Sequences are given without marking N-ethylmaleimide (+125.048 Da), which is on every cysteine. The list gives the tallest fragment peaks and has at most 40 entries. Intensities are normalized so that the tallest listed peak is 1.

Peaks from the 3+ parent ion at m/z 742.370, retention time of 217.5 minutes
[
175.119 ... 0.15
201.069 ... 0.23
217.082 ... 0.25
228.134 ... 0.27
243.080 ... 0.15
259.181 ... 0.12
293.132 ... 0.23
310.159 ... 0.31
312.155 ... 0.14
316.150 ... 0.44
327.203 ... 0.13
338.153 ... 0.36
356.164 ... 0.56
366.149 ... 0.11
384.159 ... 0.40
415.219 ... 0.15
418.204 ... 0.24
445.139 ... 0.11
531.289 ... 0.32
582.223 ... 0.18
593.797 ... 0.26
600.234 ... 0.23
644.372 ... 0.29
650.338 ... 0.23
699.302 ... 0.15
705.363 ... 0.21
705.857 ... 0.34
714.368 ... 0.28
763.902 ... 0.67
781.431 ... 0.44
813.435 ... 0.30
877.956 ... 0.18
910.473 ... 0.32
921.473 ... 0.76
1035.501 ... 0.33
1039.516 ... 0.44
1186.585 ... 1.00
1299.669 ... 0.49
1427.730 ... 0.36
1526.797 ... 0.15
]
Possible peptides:
1) (+42.01)-LCSEVVQIFEEHLLNER (confidence 70%)
Fragment annotation: 175.119 is y1, 217.082 is internal SE, 228.134 is internal VQ, 316.150 is internal SEV, 327.203 is internal VVQ, 356.164 is a2, 366.149 is b2-18, 384.159 is b2, 415.219 is internal SEVV, 418.204 is y3, 445.139 is internal CSE, 531.289 is y4, 582.223 is b4-18, 593.797 is y9^2, 600.234 is b4, 644.372 is y5, 650.338 is y10^2, 699.302 is b5, 705.363 is y11-18^2, 705.857 is y11-17^2, 714.368 is y11^2, 763.902 is y12^2, 781.431 is y6, 813.435 is y13^2, 877.956 is y14^2, 910.473 is y7, 921.473 is y15^2, 1035.501 is y16^2, 1039.516 is b8, 1186.585 is b9, 1299.669 is y10, 1427.730 is y11, 1526.797 is y12

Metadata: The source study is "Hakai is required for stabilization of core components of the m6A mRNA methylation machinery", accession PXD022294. Species sampled: Drosophila melanogaster. Experimental condition: strain: S2R+; material: cells; genotype: control knockdown (lacZ dsRNA). The protease here was trypsin. Instrument used: Q Exactive Plus. Fragmentation used: HCD.